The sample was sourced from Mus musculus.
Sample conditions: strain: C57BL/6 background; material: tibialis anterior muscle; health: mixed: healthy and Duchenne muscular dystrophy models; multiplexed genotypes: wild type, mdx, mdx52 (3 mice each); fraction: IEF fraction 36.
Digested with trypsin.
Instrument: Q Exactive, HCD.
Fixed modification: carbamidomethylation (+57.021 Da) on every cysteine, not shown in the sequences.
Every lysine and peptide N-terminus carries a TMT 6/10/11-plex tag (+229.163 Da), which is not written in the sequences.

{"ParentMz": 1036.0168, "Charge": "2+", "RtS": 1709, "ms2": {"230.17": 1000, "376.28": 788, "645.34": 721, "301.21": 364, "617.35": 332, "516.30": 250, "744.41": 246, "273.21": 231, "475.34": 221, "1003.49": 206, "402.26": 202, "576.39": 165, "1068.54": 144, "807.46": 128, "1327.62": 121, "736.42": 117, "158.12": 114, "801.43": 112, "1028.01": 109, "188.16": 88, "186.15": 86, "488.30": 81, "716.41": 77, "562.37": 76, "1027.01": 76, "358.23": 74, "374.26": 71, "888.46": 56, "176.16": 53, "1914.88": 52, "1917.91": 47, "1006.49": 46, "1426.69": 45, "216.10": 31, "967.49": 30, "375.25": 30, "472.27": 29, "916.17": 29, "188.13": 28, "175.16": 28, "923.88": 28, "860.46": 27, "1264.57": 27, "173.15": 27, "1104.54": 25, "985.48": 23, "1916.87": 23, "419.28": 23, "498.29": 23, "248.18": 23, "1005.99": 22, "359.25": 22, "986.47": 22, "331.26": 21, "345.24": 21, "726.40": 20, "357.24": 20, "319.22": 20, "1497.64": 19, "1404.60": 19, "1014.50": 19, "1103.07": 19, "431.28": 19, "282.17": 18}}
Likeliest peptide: ATNEVGSDTCACTVK [confident]
Molecular formula: C78[13C]8H145N21[15N]2O31S2
Theoretical neutral mass: 2070.0127 Da
Explained intensity: 83%
Bonds covered: 14 of 14
Protein's organism: Mus musculus
Fragment matches: 230.17: cleaved tag; 376.28: y1; 645.34: b4; 301.21: b1; 617.35: a4; 516.30: b3; 744.41: b5; 273.21: a1; 475.34: y2; 1003.49: b8; 402.26: b2; 576.39: y3; 1068.54: y7; 807.46: y5; 1327.62: y10; 736.42: y4; 801.43: b6; 488.30: a3; 716.41: a5; 1027.01: p-18^2+; 374.26: a2; 888.46: b7; 1426.69: y11; 216.10: int. TN; 967.49: y6; 860.46: a7; 1264.57: b10; 1104.54: b9; 985.48: b8-18; 498.29: b3-18; 359.25: y1-17; 986.47: b8-17; 726.40: b5-18